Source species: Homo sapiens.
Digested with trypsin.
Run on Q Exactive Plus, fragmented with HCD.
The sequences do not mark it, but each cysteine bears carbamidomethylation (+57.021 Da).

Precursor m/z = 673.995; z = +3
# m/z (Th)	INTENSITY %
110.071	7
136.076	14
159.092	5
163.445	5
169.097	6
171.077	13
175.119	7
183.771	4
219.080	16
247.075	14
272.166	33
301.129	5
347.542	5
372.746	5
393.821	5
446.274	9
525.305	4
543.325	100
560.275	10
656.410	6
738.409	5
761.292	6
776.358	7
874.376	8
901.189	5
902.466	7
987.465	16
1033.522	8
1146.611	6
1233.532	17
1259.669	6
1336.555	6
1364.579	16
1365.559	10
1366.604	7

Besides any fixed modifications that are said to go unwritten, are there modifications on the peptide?
Yes, the peptide bears deamidation on N1.

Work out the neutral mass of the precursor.
2018.963 Da = 3 × (m/z − 1.00728).

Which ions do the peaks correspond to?
y5 = 543.325, y5++ = 272.166, b10 = 1233.532, b11 = 1364.579, b8 = 987.465, a2 = 219.080, b2 = 247.075, imm. Y = 136.076, y4 = 446.274, y9 = 1033.522, b7 = 874.376, imm. H = 110.071, y1 = 175.119, y8 = 902.466, PA internal = 169.097, y10 = 1146.611, y11 = 1259.669, b6 = 761.292, y6 = 656.410, YH internal = 301.129, y5-H2O = 525.305

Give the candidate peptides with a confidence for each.
N(deam)MVDYHLIMDMIPAISR (prob. 0.98)

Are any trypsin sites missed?
None.

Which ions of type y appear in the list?
y1, y4, y5, y6, y8, y9, y10 and y11.

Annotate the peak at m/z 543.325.
m/z 543.325 is y5: the last 5 residues (PAISR), charge 1+.

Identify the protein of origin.
RNA cytidine acetyltransferase (NAT10, Q9H0A0), residues 831 to 847.